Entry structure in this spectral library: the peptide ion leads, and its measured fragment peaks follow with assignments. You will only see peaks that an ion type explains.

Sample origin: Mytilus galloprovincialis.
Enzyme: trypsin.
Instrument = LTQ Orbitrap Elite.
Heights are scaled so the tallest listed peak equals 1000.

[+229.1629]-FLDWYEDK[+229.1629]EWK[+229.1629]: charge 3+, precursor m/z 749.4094
120.081 = 67 "imm. F", 136.076 = 38 "imm. Y", 159.092 = 113 "imm. W", 230.170 = 1000 "whole tag", 349.244 = 189 "a1", 376.276 = 182 "y1", 377.239 = 250 "b1", 490.323 = 56 "b2", 562.355 = 178 "y2", 605.350 = 500 "b3"
691.397 = 70 "y3", 763.434 = 62 "a4", 791.427 = 51 "b4", 1048.652 = 81 "y4", 1198.558 = 79 "b7"
Conf.: near certain

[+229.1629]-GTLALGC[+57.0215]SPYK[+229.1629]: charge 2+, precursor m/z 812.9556
230.168 = 1000 "whole tag", 259.195 = 66 "a1", 287.189 = 174 "b1", 360.241 = 280 "a2", 376.273 = 389 "y1", 388.236 = 553 "b2", 473.325 = 299 "a3", 501.319 = 648 "b3", 539.334 = 70 "y2", 544.361 = 219 "a4"
572.356 = 885 "b4", 636.387 = 677 "y3", 657.444 = 112 "a5", 685.440 = 291 "b5", 723.419 = 214 "y4", 742.460 = 281 "b6", 874.496 = 266 "a7", 883.447 = 73 "y5", 902.491 = 267 "b7", 940.468 = 288 "y6"
961.528 = 181 "a8", 989.521 = 140 "b8", 1053.550 = 152 "y7", 1124.590 = 128 "y8", 1624.894 = 127 "p"
Conf.: near certain